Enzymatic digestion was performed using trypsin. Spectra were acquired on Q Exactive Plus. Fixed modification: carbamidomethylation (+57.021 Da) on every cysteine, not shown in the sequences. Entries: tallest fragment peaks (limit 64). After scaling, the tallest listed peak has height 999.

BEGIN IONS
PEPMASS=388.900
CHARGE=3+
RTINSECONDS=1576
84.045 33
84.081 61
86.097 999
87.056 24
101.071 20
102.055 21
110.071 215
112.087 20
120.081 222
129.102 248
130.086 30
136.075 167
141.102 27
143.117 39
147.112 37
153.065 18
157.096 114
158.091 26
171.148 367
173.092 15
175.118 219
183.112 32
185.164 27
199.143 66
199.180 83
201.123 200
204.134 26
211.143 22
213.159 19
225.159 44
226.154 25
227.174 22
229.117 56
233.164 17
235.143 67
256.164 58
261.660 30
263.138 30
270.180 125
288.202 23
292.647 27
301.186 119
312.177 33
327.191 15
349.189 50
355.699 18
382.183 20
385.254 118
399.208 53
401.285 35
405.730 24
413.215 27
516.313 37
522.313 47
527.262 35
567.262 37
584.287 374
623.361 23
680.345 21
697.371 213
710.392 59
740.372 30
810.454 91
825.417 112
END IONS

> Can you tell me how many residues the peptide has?
It contains 11 residues.

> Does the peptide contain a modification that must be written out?
Modifications to report: none.

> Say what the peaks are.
{"84.045": "Imm-Q-NH3", "86.097": "Imm-L/I", "101.071": "Imm-Q", "110.071": "Imm-H", "112.087": "Imm-R-NH3", "129.102": "VG-CO internal", "157.096": "VG internal", "158.091": "y_1-NH3", "171.148": "a_2", "175.118": "y_1", "185.164": "VL-CO internal", "199.143": "b_2", "199.180": "LL-CO internal", "213.159": "VL internal", "227.174": "LL internal", "256.164": "b_3", "270.180": "GVL internal", "292.647": "y_5 2+", "312.177": "y_2", "349.189": "y_6 2+", "382.183": "y_3-NH3", "399.208": "y_3", "405.730": "y_7 2+", "527.262": "y_4", "567.262": "y_5-NH3", "584.287": "y_5", "680.345": "y_6-NH3", "697.371": "y_6", "810.454": "y_7"}

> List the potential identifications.
1) VVGVLLGQSHR - firm, 99%

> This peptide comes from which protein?
MPN domain-containing protein (PTTT1_LOCUS801, A0A8J9SWY6), residues 52 to 62.